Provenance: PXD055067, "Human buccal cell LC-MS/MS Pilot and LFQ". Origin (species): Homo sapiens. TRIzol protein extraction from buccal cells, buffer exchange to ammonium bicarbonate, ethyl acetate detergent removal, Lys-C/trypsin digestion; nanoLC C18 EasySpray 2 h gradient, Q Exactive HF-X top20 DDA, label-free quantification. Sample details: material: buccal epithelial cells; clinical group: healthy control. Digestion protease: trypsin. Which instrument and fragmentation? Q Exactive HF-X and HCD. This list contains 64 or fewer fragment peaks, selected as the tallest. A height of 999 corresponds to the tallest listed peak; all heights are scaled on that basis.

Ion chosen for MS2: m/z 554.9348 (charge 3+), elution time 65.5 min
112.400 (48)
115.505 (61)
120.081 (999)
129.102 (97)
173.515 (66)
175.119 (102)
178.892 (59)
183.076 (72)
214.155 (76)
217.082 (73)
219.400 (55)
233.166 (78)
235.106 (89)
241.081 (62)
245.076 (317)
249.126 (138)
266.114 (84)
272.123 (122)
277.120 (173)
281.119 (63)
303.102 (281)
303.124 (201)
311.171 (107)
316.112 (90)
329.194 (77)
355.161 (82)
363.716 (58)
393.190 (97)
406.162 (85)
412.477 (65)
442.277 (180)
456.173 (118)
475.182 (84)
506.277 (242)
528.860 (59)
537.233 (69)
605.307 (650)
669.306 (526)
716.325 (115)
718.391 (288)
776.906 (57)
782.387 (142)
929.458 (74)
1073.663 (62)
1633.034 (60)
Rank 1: QLSFEEFIM(+31.99)LM(+15.99)AR
Match confidence: 90%
Could also be: n/a
Modified residues: dioxidation on M9 and oxidation on M11; Intensity explained: 56%; Taxon: Homo sapiens; Neutral mass: 1661.783 Da; Order not fixed by the main ion series: Q1-E6, M11-A12
Interpreted peaks: 175.119: y(1); 393.190: y(3); 506.277: y(4); 669.306: y(5); 782.387: y(6); 929.458: y(7); 329.194: y(3)-CH4SO; 442.277: y(4)-CH4SO; 605.307: y(5)-CH4SO; 718.391: y(6)-CH4SO; 311.171: b(3)-H2O; 716.325: b(6)-H2O; 214.155: a(2); 406.162: int FEE; 120.081: immonium F